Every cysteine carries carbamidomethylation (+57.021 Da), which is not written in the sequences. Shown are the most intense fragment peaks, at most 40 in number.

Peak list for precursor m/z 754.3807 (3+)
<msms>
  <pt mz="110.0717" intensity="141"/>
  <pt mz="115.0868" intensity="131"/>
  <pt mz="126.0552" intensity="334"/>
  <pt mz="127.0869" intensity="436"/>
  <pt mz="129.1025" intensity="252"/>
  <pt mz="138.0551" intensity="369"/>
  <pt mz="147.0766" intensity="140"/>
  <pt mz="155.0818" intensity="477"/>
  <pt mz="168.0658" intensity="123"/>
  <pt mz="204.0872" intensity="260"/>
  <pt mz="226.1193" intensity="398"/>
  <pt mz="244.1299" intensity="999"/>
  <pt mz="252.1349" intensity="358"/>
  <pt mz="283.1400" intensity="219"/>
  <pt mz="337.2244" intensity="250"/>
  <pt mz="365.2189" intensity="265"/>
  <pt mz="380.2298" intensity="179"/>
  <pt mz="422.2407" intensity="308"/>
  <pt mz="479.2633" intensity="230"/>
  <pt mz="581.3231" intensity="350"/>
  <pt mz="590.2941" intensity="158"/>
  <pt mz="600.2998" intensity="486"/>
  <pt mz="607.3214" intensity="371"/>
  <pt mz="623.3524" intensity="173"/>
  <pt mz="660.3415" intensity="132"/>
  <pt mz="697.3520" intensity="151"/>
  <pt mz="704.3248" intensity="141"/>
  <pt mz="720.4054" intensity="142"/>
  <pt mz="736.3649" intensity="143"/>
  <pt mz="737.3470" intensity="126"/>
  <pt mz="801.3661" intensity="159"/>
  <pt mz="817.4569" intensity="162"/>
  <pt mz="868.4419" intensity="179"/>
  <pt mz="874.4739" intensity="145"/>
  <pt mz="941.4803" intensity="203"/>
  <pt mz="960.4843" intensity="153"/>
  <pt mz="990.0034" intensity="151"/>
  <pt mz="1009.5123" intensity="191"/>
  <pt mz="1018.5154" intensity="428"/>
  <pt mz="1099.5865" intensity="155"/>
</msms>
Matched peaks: y1 at 147.0766, y2 at 244.1299, y6 at 623.3524, y7 at 720.4054, y8 at 817.4569, y9 at 874.4739, y11 at 1099.5865, y18²⁺ at 941.4803, y19²⁺ at 990.0034, y19³⁺ at 660.3415, y20²⁺ at 1018.5154, b2 at 226.1193, b3 at 283.1400, b20²⁺ at 1009.5123, int. GPP at 252.1349, int. PPGK at 380.2298
Best hit: PQGPPQQEGN(+0.98)KPQGPPPPGKPQ
ID confidence: 35%
Competing matches: PQGPPQQ(+0.98)EGNKPQGPPPPGKPQ 25%; PQGPPQ(+0.98)QEGNKPQGPPPPGKPQ 25%; something else 15%
Too few site-determining ions to place the modification firmly.
Observed mass: 2260.120 Da

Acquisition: Organism of origin: Homo sapiens. Experimental condition: material: stimulated saliva; extract: LysC and trypsin digest; method: nano-LC C18 reversed phase, Q Exactive HF, top12 DDA HCD. Method used for fragmentation: HCD.